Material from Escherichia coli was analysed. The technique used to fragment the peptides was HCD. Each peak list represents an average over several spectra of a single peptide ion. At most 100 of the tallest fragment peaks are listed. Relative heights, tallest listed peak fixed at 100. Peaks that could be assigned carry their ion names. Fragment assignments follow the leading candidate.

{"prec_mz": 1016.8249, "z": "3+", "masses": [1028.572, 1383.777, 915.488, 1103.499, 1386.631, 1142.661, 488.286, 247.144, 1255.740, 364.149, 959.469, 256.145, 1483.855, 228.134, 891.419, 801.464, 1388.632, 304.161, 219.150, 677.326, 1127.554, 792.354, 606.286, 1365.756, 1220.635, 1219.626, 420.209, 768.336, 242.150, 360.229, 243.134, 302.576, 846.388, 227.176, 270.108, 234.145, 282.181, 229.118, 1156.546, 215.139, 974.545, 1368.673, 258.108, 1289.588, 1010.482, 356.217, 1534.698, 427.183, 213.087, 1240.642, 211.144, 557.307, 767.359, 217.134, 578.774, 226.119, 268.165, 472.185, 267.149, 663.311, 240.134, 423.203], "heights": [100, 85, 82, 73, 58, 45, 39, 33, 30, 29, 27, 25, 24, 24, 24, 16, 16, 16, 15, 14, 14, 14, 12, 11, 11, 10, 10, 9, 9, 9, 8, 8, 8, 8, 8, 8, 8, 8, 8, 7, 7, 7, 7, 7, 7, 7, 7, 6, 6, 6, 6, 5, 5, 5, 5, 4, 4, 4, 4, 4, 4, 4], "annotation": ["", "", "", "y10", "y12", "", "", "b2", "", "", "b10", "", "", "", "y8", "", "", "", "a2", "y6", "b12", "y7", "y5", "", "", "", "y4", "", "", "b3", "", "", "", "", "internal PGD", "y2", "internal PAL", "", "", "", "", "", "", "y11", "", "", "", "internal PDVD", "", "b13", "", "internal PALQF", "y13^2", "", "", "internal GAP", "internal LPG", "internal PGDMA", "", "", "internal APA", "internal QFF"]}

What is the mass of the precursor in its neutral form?
3047.453 Da, which is the difference m/z − 1.00728 multiplied by 3.

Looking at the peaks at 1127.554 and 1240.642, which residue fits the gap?
The peaks are 113.088 apart, matching leucine or isoleucine (L/I) with residue mass 113.084.

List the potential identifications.
FVLPGDMAGAPALQFFPWPDVDAWGESK (0.99)

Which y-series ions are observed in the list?
y2, y4, y5, y6, y7, y8, y10, y11, y12 and y13.